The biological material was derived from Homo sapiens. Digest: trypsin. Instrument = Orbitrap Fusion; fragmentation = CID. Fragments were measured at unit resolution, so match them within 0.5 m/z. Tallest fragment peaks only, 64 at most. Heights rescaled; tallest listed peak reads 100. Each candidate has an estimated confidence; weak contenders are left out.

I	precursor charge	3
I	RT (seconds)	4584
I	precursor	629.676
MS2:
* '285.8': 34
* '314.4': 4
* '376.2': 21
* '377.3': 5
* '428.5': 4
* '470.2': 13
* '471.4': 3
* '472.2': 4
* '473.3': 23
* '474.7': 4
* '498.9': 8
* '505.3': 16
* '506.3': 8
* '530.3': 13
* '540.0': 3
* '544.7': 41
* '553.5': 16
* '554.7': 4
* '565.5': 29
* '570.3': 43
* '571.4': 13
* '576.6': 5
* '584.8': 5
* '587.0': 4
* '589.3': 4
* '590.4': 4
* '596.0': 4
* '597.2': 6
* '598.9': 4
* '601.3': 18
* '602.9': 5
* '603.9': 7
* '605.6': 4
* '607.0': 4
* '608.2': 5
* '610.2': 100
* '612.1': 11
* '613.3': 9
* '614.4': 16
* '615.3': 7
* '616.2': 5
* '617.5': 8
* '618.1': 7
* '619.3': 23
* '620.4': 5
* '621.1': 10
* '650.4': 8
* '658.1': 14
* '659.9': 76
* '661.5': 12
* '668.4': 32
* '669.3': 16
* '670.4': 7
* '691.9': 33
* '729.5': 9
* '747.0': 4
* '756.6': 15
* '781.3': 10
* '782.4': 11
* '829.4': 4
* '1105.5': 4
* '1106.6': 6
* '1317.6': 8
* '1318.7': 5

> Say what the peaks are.
  376.2 y1 +K[+229.1629]
  473.3 y2 +P
  570.3 y3 +P
  285.8 y3++
  614.4 y9++
  589.3 b3 +[+229.1629]-MDL
  565.5 b8++
  1317.6 b10 +MG
  756.6 b12++ +PP
  729.5 a5
  377.3 y1 13C
  571.4 y3 13C
  1318.7 b10 13C

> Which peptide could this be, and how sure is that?
[+229.1629]-MDLAPSK[+42.0106]DMGPPK[+229.1629], probability 99%

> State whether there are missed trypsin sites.
There are none.

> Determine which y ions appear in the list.
y1, y2, y3 and y9.

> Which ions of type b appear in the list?
b3, b8, b10 and b12.